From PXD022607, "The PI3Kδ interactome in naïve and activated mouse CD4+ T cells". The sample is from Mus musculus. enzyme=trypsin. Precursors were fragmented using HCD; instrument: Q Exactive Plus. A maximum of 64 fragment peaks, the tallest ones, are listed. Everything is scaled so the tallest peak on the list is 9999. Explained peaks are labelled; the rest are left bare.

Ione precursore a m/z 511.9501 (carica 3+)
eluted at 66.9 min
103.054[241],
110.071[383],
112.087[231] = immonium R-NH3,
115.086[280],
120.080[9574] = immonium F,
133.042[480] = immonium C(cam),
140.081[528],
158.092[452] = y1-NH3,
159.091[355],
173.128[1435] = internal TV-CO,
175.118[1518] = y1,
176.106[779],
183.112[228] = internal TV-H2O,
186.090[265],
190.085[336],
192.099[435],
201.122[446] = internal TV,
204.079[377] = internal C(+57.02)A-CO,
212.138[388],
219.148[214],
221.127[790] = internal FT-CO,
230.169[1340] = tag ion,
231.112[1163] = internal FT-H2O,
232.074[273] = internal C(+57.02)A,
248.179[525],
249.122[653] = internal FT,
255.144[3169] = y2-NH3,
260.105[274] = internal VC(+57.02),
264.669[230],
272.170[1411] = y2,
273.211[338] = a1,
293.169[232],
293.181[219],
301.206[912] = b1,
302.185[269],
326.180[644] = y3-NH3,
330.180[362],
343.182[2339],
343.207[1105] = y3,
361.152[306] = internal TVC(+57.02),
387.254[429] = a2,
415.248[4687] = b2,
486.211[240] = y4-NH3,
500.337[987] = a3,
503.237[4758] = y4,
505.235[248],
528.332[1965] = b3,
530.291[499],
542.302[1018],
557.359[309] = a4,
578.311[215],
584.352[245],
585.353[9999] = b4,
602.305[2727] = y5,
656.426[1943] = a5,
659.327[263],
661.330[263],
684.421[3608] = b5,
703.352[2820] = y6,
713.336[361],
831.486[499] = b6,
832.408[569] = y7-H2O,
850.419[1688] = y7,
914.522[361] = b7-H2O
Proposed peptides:
  (+229.16)-ANLGVFTVC(+57.02)APR | 99%
Modifications: a TMT 6/10/11-plex tag on the N-terminus and carbamidomethylation on C9
Mass error: -3.4 ppm
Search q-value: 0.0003
Organism: Mus musculus
Precursor neutral mass: 1532.828 Da
Stretches of unproven order: none